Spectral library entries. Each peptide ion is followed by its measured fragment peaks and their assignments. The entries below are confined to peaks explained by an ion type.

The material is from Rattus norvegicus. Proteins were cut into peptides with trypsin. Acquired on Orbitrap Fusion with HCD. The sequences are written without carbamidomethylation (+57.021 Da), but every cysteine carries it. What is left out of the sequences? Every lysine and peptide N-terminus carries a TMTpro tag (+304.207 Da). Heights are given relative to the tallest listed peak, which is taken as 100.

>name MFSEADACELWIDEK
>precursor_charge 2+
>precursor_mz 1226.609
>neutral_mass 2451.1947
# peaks
peak 120.081 I=12.79 "F immonium"
peak 159.092 I=13.91 "W immonium"
peak 290.080 I=8.67 "int CE"
peak 305.214 I=73.88 "tag ion"
peak 403.164 I=6.84 "int CEL"
peak 408.260 I=23.34 "a1"
peak 436.254 I=80.63 "b1"
peak 451.319 I=100.00 "y1"
peak 555.328 I=9.90 "a2"
peak 562.351 I=11.48 "y2-18"
peak 580.362 I=65.62 "y2"
peak 583.323 I=34.28 "b2"
peak 652.345 I=6.46 "b3-18"
peak 670.354 I=16.87 "b3"
peak 695.388 I=61.11 "y3"
peak 771.401 I=9.39 "a4"
peak 799.397 I=29.13 "b4"
peak 808.472 I=29.21 "y4"
peak 870.434 I=14.17 "b5"
peak 985.460 I=50.71 "b6"
peak 994.552 I=21.74 "y5"
peak 1056.497 I=21.41 "b7"
peak 1107.637 I=7.39 "y6"
peak 1345.569 I=22.50 "b9"
peak 1458.649 I=12.09 "b10"
$$$$
Confidence: high, 99%

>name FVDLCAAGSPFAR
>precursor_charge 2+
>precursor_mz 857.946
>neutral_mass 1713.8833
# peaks
peak 120.081 I=13.99 "F immonium"
peak 175.119 I=38.81 "y1"
peak 217.134 I=10.50 "int PF-28"
peak 229.130 I=5.14 "y2-17"
peak 245.129 I=11.67 "int PF"
peak 246.156 I=5.57 "y2"
peak 305.214 I=36.41 "tag ion"
peak 316.165 I=10.78 "int PFA"
peak 424.288 I=25.52 "a1"
peak 452.283 I=45.27 "b1"
peak 473.251 I=30.99 "y4-17"
peak 490.277 I=22.83 "y4"
peak 523.356 I=5.88 "a2"
peak 551.351 I=17.02 "b2"
peak 634.330 I=9.68 "y6"
peak 666.378 I=45.66 "b3"
peak 705.368 I=12.03 "y7"
peak 776.405 I=14.11 "y8"
peak 779.461 I=17.48 "b4"
peak 936.434 I=16.75 "y9"
peak 939.491 I=11.00 "b5"
peak 1010.528 I=6.06 "b6"
peak 1049.518 I=100.00 "y10"
peak 1081.566 I=6.12 "b7"
peak 1147.519 I=5.61 "y11-17"
peak 1164.544 I=19.24 "y11"
peak 1197.625 I=5.12 "a9"
peak 1225.619 I=7.89 "b9"
peak 1263.613 I=19.12 "y12"
$$$$
Confidence: high, 99%